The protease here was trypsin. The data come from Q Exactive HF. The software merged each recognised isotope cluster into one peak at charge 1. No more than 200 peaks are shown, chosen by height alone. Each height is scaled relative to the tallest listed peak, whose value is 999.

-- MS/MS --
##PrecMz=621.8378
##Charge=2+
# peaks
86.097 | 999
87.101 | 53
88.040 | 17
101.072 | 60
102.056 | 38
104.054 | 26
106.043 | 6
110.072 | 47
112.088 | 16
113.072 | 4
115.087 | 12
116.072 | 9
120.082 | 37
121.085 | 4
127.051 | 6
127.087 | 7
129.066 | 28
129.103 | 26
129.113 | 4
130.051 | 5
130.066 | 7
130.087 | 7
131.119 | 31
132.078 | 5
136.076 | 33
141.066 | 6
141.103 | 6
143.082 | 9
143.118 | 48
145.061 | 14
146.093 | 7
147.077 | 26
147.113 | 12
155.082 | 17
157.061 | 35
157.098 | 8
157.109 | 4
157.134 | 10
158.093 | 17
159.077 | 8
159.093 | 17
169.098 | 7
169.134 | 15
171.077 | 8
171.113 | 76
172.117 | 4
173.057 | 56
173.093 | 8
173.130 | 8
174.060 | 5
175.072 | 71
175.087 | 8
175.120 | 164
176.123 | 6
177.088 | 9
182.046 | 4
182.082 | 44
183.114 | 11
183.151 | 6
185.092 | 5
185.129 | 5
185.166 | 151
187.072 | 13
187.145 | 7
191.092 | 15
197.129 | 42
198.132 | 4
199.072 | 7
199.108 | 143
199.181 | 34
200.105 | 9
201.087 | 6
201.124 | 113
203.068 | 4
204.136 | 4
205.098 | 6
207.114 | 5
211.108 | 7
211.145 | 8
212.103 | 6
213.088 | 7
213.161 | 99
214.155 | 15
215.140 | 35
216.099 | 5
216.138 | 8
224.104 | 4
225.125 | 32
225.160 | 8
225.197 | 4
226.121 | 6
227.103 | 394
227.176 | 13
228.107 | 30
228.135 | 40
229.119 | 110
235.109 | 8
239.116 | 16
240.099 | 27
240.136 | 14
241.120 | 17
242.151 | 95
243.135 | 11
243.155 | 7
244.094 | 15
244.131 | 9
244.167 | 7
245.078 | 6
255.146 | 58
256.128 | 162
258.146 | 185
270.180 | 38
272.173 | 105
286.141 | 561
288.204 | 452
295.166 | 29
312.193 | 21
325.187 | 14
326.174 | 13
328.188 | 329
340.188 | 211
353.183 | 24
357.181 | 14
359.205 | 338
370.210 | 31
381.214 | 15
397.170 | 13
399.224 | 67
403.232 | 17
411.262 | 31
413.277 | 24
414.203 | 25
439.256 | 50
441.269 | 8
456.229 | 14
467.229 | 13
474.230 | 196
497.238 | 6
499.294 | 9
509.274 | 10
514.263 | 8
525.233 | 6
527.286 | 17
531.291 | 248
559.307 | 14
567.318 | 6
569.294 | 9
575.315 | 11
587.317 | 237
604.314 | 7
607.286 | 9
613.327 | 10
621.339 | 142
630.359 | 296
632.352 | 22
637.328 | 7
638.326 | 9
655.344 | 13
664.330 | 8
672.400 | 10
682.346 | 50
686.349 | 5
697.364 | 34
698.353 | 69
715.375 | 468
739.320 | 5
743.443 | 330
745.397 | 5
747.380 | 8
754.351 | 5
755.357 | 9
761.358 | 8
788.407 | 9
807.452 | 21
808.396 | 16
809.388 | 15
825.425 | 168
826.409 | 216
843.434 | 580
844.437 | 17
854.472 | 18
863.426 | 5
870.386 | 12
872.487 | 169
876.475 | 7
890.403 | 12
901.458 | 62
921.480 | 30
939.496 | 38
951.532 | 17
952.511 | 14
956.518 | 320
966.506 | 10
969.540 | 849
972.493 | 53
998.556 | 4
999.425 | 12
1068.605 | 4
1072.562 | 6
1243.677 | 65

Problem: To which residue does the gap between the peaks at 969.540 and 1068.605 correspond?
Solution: The match is valine (V): gap 99.065, residue mass 99.068.

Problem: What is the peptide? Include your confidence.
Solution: SSVPEIVGADLR
Probability: 99%

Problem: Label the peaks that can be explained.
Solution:
Imm-L/I 86.097
Imm-L/I 13C 87.101
Imm-D 88.040
Imm-E 102.056
Imm-R-NH3 112.088
Imm-R 129.113
a2 147.077
b2-H2O 157.061
y1-H2O 157.109
y1-NH3 158.093
b2 175.072
y1 175.120
y1 13C 176.123
internal VGA 228.135
internal GAD 244.094
b3-H2O 256.128
y2 288.204
internal VPE 326.174
internal PEI 340.188
b4-H2O 353.183
internal GADL 357.181
internal EIVG 399.224
y3 403.232
internal VPEI 439.256
y5-NH3 514.263
y5 531.291
internal PEIVGA 567.318
b6 613.327
y6 630.359
y7 743.443
y8-H2O 854.472
y8 872.487
y9-H2O 951.532
y9-NH3 952.511
y9 969.540
y10 1068.605